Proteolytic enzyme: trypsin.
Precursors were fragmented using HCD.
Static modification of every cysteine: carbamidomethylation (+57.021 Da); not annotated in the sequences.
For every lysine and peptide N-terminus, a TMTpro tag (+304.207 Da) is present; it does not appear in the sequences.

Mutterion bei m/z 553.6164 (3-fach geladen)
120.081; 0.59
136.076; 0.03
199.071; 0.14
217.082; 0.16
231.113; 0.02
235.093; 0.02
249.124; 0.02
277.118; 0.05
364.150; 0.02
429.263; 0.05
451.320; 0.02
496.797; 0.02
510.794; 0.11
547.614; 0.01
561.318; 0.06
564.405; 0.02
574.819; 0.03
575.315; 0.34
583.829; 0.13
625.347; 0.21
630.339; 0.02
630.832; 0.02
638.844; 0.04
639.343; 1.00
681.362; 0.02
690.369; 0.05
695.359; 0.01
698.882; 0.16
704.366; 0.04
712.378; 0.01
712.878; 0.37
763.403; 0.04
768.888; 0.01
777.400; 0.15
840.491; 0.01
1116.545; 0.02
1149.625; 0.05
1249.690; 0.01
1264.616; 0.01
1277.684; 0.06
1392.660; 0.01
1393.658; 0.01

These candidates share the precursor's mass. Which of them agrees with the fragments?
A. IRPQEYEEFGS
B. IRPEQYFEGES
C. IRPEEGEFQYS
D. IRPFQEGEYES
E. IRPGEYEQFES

Best fit: E

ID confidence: 99%
What each peak is: 235.093 = y2+; 429.263 = b5++; 510.794 = b6++; 1149.625 = b7+; 575.315 = b7++; 1277.684 = b8+; 639.343 = b8++; 712.878 = b9++; 777.400 = b10++; 217.082 = y2-H2O+; 364.150 = y3-H2O+; 840.491 = b5-NH3+; 630.339 = b8-H2O++; 630.832 = b8-NH3++; 704.366 = b9-NH3++; 768.888 = b10-NH3++; 1249.690 = a8+; 547.614 = precursor-H2O+++; 249.124 = int(FE-CO); 277.118 = int(FE); 120.081 = immonium F; 136.076 = immonium Y